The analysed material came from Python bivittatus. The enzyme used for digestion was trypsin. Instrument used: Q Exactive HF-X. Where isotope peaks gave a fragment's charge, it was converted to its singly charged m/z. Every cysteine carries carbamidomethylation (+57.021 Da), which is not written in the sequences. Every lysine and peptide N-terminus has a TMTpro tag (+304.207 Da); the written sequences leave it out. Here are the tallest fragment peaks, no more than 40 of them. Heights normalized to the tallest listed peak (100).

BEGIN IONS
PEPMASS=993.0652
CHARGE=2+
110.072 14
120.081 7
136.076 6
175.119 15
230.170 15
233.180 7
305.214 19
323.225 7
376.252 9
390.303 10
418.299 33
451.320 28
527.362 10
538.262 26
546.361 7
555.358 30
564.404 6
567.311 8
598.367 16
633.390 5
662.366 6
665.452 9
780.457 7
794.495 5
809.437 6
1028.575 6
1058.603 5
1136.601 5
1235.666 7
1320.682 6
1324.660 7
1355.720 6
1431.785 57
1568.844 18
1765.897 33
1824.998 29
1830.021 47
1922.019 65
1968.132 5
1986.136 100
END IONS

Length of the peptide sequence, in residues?
Residue count: 12.

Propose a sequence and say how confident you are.
1. AGLSFFTYETLK 0.99

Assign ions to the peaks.
ion	m/z
y1	451.32
y2	564.40
y3	665.45
y4	794.50
y6	1058.60
b1	376.25
b3	546.36
b4	633.39
b5	780.46
b7	1028.58
b9	1320.68
immonium F	120.08
immonium Y	136.08
whole tag	305.21

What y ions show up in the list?
y1, y2, y3, y4 and y6.